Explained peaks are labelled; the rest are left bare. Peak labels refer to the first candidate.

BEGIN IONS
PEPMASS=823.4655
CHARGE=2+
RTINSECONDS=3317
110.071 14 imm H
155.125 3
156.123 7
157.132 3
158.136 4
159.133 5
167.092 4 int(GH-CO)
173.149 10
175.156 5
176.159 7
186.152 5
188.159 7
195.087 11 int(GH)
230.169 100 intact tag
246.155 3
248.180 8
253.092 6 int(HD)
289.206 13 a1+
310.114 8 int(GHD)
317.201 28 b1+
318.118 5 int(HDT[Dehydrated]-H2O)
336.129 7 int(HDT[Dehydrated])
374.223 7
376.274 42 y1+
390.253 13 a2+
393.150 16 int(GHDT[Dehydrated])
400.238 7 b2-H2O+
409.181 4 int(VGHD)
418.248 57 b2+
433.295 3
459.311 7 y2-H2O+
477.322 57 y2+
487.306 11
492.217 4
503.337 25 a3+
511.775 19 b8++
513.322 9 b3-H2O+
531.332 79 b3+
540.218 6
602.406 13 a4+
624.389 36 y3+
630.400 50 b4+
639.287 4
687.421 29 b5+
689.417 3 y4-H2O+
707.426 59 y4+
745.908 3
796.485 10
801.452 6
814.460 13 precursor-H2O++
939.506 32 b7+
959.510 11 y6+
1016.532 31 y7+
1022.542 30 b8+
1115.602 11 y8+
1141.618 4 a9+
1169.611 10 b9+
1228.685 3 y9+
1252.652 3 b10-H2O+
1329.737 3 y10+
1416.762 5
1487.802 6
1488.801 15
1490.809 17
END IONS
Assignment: [TMT6plex]-STLVGHDT[Dehydrated]FTK[TMT6plex], probability 0.90
PTMs: a TMT 6/10/11-plex tag on the N-terminus, dehydration on T8 and a TMT 6/10/11-plex tag on K11 | Chemical formula: C69[13C]8H122N16[15N]2O21 | Calculated mass: 1644.9241 Da | Intensity explained: 84% | Backbone bonds with an ion: 9 of 10 | Species: Streptomyces avidinii

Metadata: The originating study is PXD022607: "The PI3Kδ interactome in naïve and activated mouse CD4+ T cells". Organism: Mus musculus. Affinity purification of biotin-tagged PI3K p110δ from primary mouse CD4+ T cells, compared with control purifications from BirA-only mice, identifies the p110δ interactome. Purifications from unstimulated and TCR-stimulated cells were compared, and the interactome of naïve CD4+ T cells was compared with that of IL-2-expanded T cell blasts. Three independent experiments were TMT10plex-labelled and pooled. The sample: material: CD4+ T cell blasts; extract: streptavidin affinity purification; mixed: p110δ-AviTag vs control pull-down, unstimulated vs TCR-stimulated. Enzyme used for proteolysis: trypsin. MS/MS on Q Exactive Plus, fragmentation by HCD.